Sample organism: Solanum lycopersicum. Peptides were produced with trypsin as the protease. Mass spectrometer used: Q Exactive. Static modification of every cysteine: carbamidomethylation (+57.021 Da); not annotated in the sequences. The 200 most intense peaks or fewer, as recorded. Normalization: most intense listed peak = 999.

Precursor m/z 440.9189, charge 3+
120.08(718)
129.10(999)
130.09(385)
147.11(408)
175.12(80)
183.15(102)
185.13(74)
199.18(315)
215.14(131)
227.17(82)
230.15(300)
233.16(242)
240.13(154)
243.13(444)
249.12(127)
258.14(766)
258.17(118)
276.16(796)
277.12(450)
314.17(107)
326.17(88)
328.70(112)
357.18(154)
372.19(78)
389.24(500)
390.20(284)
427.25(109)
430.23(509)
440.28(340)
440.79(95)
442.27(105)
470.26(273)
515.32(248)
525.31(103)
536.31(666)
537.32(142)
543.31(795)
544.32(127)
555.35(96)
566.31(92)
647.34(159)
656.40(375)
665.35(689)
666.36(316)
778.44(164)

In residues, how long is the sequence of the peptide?
Peptide length = 11 residues.

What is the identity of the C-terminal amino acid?
Lysine (K).

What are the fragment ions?
y(1) at 147.11; y(2) at 276.16; y(3) at 389.24; y(4) at 536.31; y(5) at 665.35; y(6) at 778.44; b(2) at 230.15; b(4) at 430.23; b(5) at 543.31; b(6) at 656.40; b(6)^2 at 328.70; y(1)-18 at 129.10; y(1)-17 at 130.09; y(2)-18 at 258.14; y(5)-18 at 647.34; b(5)-18 at 525.31; a(5) at 515.32; int. AI at 185.13; int. II-28 at 199.18; int. IE-28 at 215.14; int. II at 227.17; int. IE at 243.13; int. EF-28 at 249.12; int. EF at 277.12; int. EAI at 314.17; int. IEF-18 at 372.19; int. IEF at 390.20; int. EAII at 427.25; int. KEAI at 442.27; immonium F at 120.08; y(4) iso1 at 537.32; b(5) iso1 at 544.32; y(5) iso1 at 666.36

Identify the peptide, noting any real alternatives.
  TKEAIIEFIEK [0.99]

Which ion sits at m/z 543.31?
The peak at m/z 543.31 comes from b(5), that is, the first 5 residues (TKEAI), charge 1+.

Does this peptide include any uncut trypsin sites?
1, namely after K2.

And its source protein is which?
Protein disulfide-isomerase (A0A3Q7HIP9), residues 1297 to 1307; number of other genes with the same peptide: 1.